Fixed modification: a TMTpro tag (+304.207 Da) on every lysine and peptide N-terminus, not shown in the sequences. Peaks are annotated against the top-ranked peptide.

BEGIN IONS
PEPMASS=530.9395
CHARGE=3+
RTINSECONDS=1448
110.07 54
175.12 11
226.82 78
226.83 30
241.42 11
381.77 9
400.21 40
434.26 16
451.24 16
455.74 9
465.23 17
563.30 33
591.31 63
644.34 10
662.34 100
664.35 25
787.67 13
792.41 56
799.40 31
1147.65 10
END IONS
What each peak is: 110.07 imm H; 175.12 y1; 400.21 y7²⁺; 434.26 b1; 465.23 b5²⁺; 563.30 b2; 591.31 y5; 662.34 y6; 664.35 b3; 792.41 b4; 799.40 y7
Proposed peptide: EETQHATVSER (very high, 99%)
Modifications: only the fixed ones | Theoretical neutral mass: 1589.7970 Da | Precursor error: -0.2 ppm | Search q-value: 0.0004 | Neutral mass: 1589.797 Da | Stretches of unproven order: T7-E10

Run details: For digestion, trypsin was used. Instrument of acquisition: Orbitrap Fusion Lumos.